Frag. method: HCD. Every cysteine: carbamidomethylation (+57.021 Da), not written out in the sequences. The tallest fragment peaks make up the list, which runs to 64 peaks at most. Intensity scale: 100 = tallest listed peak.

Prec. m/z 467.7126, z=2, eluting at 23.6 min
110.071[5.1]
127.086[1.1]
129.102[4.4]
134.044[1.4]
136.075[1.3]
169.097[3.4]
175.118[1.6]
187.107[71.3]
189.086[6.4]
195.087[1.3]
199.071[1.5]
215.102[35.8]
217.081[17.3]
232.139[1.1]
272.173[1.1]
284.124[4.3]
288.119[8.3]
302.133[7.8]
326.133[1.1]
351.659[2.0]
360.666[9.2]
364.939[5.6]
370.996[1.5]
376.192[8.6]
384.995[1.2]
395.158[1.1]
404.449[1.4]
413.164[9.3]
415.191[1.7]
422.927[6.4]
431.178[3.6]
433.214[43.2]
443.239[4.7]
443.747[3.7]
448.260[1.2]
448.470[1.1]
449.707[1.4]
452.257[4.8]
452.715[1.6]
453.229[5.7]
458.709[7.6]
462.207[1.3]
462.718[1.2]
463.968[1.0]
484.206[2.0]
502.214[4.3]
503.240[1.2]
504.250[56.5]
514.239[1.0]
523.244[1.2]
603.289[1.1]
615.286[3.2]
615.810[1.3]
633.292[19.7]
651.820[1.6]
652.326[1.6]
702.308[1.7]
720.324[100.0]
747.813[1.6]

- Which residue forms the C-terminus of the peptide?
  Residue: arginine (R).

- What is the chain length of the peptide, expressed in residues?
  Residues: 10.

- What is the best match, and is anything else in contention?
  DVSEAGGSGR
Assignment confidence: 0.99

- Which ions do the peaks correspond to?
  175.118 is y1, 187.107 is a2, 189.086 is int(SE-CO), 199.071 is int(SE-H2O), 215.102 is b2, 217.081 is int(SE), 232.139 is y2, 284.124 is b3-H2O, 288.119 is int(SEA), 302.133 is b3, 351.659 is y8-H2O 2+, 360.666 is y8 2+, 376.192 is y4, 413.164 is b4-H2O, 431.178 is b4, 433.214 is y5, 458.709 is precursor-H2O 2+, 484.206 is b5-H2O, 502.214 is b5, 504.250 is y6, 615.286 is y7-H2O, 633.292 is y7, 702.308 is y8-H2O, 720.324 is y8